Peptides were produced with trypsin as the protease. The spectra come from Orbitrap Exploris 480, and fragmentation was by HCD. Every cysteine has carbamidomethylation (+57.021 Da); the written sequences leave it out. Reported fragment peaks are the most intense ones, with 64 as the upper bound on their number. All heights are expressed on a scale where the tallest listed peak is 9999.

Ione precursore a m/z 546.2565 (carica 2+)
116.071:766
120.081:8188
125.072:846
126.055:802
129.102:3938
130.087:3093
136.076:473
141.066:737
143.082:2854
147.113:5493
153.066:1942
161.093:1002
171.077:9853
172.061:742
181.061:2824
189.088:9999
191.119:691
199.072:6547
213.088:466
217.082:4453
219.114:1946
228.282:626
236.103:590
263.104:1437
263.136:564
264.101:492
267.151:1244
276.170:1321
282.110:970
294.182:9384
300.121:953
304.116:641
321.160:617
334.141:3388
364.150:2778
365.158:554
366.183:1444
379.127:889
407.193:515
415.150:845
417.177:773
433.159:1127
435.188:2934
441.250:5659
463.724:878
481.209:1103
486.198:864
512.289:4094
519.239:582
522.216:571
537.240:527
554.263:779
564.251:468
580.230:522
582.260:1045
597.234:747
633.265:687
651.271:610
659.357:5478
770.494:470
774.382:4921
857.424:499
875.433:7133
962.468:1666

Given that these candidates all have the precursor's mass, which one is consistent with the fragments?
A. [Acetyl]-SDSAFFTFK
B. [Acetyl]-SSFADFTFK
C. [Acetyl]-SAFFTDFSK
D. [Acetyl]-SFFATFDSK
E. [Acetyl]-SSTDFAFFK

E, which is [Acetyl]-SSTDFAFFK. Matched b and y ions stand at 3 for A, 7 for B, 2 for C, 2 for D and 12 for E.

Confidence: 90%
Identified fragments:
189.088 → a2
294.182 → y2
120.081 → imm F
875.433 → y7
199.072 → b2-18
441.250 → y3
147.113 → y1
659.357 → y5
774.382 → y6
217.082 → b2
512.289 → y4
129.102 → y1-18
334.141 → internal DFA
130.087 → y1-17
435.188 → internal TDFA
364.150 → internal TDF
219.114 → internal FA
962.468 → y8
366.183 → internal FAF
263.104 → internal DF
276.170 → y2-18
433.159 → b4
481.209 → internal DFAF
300.121 → b3-18
415.150 → b4-18
191.119 → internal FA-28
304.116 → internal STD
651.271 → b6
580.230 → b5
857.424 → y7-18